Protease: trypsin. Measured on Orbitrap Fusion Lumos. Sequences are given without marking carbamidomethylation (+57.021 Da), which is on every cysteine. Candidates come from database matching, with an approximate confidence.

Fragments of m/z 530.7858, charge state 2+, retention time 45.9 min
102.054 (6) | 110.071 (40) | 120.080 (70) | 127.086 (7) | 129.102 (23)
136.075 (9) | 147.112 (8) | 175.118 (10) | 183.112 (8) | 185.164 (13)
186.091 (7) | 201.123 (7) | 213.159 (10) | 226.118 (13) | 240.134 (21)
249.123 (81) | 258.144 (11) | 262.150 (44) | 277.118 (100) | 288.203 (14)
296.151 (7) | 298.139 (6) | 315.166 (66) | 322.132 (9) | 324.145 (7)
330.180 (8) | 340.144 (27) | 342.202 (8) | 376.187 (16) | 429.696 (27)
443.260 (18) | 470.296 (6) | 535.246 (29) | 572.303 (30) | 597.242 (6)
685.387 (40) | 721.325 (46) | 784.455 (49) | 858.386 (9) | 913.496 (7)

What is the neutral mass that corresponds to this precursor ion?
The neutral mass is 1059.557 Da, from (m/z − 1.00728) × 2.

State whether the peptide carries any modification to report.
No reportable modification.

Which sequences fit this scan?
  FEVIEKPQA (confident, 99%)

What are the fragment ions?
102.054 imm(E), 120.080 imm(F), 185.164 int. VI-CO, 213.159 int. VI, 226.118 int. PQ, 240.134 int. EK-H2O, 249.123 a2, 258.144 int. EK, 277.118 b2, 298.139 y3-NH3, 315.166 y3, 342.202 int. EVI, 376.187 b3, 443.260 y4, 470.296 int. VIEK, 572.303 y5, 685.387 y6, 784.455 y7, 913.496 y8

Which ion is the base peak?
What appears at m/z 277.118 is b2, namely the first 2 residues (FE), charge 1+.

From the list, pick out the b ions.
b2 and b3.